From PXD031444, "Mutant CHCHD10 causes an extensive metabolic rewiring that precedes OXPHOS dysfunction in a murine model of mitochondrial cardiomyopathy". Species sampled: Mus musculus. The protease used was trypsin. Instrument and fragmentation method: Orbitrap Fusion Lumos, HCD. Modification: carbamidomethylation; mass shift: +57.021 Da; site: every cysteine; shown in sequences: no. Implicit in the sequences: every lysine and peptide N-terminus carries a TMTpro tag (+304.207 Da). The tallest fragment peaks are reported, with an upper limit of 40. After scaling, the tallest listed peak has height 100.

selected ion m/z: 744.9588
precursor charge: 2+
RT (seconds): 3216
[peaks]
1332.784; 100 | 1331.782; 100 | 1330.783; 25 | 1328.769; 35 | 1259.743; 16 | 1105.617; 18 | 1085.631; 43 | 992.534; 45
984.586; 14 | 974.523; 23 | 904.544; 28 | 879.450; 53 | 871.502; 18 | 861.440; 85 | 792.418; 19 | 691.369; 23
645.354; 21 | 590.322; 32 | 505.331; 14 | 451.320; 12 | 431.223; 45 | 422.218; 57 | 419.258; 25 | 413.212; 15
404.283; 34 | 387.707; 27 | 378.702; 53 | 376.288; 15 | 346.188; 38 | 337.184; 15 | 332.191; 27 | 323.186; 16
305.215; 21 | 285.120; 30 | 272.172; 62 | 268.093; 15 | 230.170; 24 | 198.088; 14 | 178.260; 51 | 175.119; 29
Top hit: VTLGTQPTVLR
Reliability: high
Calculated mass: 1487.8996 Da | Bond coverage: 5 of 10 | Residues the ladder does not order: G4-Q6, P7-L10
Fragment ions: y1 175.119, cleaved tag 305.215, a1 376.288, b1 404.283, b2 505.331, y8 871.502, b6 904.544, y9 984.586, y10 1085.631